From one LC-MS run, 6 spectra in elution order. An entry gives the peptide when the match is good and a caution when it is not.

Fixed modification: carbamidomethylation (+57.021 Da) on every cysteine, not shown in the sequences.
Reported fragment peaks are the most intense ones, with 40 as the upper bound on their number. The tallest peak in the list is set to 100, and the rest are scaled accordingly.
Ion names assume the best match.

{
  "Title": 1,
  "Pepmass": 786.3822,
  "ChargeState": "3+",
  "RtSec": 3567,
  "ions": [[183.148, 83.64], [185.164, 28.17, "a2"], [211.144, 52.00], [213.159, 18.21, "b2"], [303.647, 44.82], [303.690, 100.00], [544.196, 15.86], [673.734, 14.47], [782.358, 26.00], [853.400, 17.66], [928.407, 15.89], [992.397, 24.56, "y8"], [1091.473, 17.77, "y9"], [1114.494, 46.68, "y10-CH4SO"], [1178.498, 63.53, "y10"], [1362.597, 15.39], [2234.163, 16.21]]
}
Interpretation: IVPIVNENDAISVDEM[Oxidation]DHTTK as its M+1 isotope
Match probability: 85%
Chemical formula: C99H162N26O38S; Intensity explained: 33%

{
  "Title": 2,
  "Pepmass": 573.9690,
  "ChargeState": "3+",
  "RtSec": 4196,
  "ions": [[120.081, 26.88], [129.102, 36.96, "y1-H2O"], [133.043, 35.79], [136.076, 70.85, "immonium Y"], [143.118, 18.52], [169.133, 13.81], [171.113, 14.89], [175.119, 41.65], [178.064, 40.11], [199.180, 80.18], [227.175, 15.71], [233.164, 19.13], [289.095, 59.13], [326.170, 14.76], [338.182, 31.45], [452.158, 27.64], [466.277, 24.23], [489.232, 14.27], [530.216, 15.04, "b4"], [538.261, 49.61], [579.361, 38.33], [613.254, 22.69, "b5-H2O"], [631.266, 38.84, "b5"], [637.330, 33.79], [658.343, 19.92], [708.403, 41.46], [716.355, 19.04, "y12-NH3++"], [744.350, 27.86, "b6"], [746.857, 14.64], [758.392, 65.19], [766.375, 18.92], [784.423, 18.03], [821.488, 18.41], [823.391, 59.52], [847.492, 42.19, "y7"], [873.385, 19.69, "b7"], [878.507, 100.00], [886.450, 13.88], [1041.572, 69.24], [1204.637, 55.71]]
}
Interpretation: RDEETLEPVEYLVK
Match probability: 75%

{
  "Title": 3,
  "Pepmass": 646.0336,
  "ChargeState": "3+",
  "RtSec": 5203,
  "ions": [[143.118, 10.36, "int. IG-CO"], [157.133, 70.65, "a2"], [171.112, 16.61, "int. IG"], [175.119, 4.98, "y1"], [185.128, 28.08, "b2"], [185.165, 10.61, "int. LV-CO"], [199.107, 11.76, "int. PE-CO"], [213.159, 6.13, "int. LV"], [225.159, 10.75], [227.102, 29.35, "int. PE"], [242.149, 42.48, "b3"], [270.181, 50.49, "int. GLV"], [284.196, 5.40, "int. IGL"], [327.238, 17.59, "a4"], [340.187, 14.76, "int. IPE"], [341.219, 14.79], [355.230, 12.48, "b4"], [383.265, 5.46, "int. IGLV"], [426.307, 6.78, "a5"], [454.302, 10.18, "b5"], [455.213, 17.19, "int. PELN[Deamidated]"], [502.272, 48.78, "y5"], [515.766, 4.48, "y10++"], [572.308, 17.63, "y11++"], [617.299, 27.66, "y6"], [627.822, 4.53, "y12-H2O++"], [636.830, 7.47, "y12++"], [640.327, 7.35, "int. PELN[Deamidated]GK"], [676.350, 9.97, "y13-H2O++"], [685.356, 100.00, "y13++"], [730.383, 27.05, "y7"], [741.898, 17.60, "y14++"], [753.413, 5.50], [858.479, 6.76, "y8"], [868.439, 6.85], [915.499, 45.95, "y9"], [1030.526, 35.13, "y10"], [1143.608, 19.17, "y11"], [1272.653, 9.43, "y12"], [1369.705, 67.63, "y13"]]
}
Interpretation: AIGLVIPELN[Deamidated]GKLDGAAQR
Match probability: 99%
Chemical formula: C85H146N24O27; Intensity explained: 96%

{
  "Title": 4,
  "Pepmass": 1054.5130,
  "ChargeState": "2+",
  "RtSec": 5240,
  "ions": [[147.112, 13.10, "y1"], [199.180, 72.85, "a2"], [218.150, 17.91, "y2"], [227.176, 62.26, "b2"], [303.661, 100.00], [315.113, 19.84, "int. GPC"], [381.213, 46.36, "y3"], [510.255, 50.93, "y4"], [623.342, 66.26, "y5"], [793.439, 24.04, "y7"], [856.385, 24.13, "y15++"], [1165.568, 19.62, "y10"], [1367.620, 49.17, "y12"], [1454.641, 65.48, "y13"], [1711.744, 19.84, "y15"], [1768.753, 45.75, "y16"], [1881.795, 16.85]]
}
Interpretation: LIIGPCSSDNEEAVLEYAK
Match probability: 99%
Chemical formula: C91H146N22O33S; Intensity explained: 84%

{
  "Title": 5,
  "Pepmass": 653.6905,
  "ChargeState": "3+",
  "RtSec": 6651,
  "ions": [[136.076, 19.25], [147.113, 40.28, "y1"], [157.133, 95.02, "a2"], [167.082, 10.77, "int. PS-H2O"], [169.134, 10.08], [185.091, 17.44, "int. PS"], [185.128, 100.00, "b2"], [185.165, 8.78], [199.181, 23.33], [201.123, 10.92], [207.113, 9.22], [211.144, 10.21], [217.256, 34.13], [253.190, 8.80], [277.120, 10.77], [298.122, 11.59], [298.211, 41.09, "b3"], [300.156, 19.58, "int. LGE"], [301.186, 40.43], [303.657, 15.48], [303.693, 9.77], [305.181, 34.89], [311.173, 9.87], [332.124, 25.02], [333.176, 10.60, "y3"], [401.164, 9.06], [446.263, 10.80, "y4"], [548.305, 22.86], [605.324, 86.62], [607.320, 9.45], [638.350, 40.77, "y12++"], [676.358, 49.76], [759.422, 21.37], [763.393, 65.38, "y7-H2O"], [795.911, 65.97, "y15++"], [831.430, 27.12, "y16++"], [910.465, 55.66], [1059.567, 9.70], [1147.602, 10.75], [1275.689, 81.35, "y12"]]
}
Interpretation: LALAPSMPGQVIALELGEK with a sodium ion in place of a proton (+21.982 Da) (unlocalised)
Match probability: 40%

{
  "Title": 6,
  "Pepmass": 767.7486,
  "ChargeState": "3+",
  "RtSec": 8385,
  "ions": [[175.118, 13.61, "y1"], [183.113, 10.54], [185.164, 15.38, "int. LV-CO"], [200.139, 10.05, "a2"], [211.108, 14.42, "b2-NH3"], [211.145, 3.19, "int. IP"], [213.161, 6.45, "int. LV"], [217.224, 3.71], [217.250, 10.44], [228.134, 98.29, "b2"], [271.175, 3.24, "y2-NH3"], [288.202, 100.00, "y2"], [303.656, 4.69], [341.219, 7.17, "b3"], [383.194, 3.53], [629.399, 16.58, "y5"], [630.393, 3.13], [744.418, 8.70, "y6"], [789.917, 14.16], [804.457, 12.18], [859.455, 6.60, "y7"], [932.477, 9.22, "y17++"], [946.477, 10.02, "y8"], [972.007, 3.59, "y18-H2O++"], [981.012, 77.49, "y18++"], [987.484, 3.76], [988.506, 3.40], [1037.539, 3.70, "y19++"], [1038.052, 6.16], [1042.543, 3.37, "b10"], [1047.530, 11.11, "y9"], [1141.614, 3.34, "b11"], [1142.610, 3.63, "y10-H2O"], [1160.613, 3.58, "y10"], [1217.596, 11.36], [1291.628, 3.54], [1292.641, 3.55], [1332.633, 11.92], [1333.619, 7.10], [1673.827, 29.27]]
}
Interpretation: INIPGIDSPLVLTSDDILDLR plus a sodium ion in place of a proton (+21.982 Da), site not determined
Match probability: 90%

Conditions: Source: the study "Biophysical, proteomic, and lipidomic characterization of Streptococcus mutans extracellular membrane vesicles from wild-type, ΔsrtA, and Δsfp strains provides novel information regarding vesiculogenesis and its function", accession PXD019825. Organism(s): Streptococcus mutans serotype C. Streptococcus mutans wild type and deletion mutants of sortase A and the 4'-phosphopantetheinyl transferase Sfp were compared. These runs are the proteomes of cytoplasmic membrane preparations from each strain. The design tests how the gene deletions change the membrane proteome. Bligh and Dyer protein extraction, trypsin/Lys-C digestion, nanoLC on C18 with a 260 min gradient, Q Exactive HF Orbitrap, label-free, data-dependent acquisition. The protease here was trypsin. Data acquired on Q Exactive HF.